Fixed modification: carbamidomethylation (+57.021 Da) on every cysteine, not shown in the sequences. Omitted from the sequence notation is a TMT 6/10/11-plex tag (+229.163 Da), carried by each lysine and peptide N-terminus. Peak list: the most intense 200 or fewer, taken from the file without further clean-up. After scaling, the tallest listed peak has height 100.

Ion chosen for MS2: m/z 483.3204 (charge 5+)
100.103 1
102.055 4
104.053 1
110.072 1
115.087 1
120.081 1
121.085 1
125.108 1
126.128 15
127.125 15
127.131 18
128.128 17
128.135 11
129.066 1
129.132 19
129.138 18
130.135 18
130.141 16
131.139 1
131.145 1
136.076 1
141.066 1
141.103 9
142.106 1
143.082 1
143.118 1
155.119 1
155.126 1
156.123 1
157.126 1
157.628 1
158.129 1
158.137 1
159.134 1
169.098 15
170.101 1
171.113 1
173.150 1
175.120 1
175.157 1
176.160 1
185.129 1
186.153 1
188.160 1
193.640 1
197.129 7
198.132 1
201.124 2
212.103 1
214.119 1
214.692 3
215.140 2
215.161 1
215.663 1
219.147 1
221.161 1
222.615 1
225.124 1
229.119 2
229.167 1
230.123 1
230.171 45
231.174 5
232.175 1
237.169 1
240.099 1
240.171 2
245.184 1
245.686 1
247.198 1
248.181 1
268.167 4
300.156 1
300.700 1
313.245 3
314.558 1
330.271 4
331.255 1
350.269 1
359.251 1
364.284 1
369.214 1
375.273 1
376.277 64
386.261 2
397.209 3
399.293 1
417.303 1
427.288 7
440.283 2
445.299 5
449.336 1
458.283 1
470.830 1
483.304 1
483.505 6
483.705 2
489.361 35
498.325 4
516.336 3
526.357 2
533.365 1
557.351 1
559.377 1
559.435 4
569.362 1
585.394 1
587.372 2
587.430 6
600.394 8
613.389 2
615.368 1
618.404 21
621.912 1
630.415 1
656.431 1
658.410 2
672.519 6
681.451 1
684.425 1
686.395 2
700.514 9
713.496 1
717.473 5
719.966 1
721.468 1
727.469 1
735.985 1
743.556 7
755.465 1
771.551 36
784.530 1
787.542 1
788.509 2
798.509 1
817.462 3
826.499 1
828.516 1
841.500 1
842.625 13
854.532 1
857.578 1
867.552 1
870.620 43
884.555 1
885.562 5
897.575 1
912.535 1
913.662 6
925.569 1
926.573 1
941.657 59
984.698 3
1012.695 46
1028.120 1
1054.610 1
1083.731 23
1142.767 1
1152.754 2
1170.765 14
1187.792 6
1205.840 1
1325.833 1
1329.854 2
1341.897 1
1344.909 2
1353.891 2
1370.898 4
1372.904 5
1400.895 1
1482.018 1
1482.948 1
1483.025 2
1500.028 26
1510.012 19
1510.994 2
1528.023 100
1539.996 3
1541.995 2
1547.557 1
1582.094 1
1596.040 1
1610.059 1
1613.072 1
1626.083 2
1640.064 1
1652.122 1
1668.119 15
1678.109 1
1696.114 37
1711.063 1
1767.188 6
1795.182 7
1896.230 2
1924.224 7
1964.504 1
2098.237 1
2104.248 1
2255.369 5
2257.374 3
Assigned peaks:
| m/z | ion |
|---|---|
| 376.277 | y1 |
| 489.361 | y2 |
| 245.184 | y2^2 |
| 618.404 | y3 |
| 717.473 | y4 |
| 788.509 | y5 |
| 885.562 | y6 |
| 621.912 | y7^2 |
| 1329.854 | y8 |
| 1400.895 | y9 |
| 587.430 | b1 |
| 700.514 | b2 |
| 771.551 | b3 |
| 870.620 | b4 |
| 941.657 | b5 |
| 1012.695 | b6 |
| 1083.731 | b7 |
| 1170.765 | b8 |
| 1528.023 | b9 |
| 1696.114 | b11 |
| 1795.182 | b12 |
| 1924.224 | b13 |
| 359.251 | y1-NH3 |
| 600.394 | y3-H2O |
| 300.700 | y3-H2O^2 |
| 867.552 | y6-H2O |
| 656.431 | y8-H2O^2 |
| 727.469 | y10-H2O^2 |
| 533.365 | b7-H2O^2 |
| 1152.754 | b8-H2O |
| 1510.012 | b9-H2O |
| 1510.994 | b9-NH3 |
| 1678.109 | b11-H2O |
| 559.435 | a1 |
| 672.519 | a2 |
| 743.556 | a3 |
| 842.625 | a4 |
| 913.662 | a5 |
| 984.698 | a6 |
| 1142.767 | a8 |
| 1500.028 | a9 |
| 1668.119 | a11 |
| 1767.188 | a12 |
| 1896.230 | a13 |
| 115.087 | internal AA-CO |
| 141.103 | internal PA-CO |
| 143.082 | internal AA |
| 143.118 | internal AV-CO |
| 169.098 | internal PA |
| 171.113 | internal AV |
| 185.129 | internal IA |
| 201.124 | internal VE-CO |
| 214.119 | internal AAA |
| 229.119 | internal VE |
| 268.167 | internal PAV |
| 300.156 | internal AVE |
| 397.209 | internal PAVE |
| 417.303 | internal SK-CO |
| 427.288 | internal SK-H2O |
| 445.299 | internal SK |
| 498.325 | internal ASK-H2O |
| 516.336 | internal ASK |
| 526.357 | internal KPA |
| 587.372 | internal AASK |
| 613.389 | internal ASKP |
| 102.055 | immonium E |
| 230.171 | intact tag |
| 126.128 | tag reporter |
| 127.125 | tag reporter |
| 127.131 | tag reporter |
| 128.128 | tag reporter |
| 128.135 | tag reporter |
| 129.132 | tag reporter |
| 129.138 | tag reporter |
| 130.135 | tag reporter |
| 130.141 | tag reporter |
| 131.139 | tag reporter |
| 131.145 | tag reporter |
| 142.106 | internal PA-CO M+1 |
| 170.101 | internal PA M+1 |
| 230.123 | internal VE M+1 |
| 231.174 | intact tag M+1 |
| 232.175 | intact tag M+2 |
| 245.686 | y2^2 M+1 |
Likeliest peptide: KIAVAAASKPAVEIK
How sure: confident
Modifications: only the fixed ones
Formula: C100[13C]16H202N22[15N]4O27
Theoretical neutral mass: 2411.5651 Da
Precursor error: +0.2 ppm
Explained intensity: 88%
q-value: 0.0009
Precursor neutral mass: 2411.566 Da

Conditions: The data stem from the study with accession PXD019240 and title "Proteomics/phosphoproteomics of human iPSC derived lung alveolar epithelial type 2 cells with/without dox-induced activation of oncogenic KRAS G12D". The analysed material came from Homo sapiens. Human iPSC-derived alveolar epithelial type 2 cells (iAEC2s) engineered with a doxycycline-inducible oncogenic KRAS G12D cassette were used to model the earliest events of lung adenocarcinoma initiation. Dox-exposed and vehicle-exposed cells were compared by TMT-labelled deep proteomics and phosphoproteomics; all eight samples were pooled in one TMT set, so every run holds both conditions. Sample details: strain: iPSC line with NKX2-1 GFP and SFTPC tdTomato reporters; material: iPSC-derived alveolar epithelial type 2 cells; genotype: doxycycline-inducible KRAS G12D in AAVS1; extract: whole proteome; tmt mix: doxycycline vs vehicle. Proteolysis: trypsin. Instrument used: Q Exactive HF-X. Where isotope peaks gave a fragment's charge, it was converted to its singly charged m/z.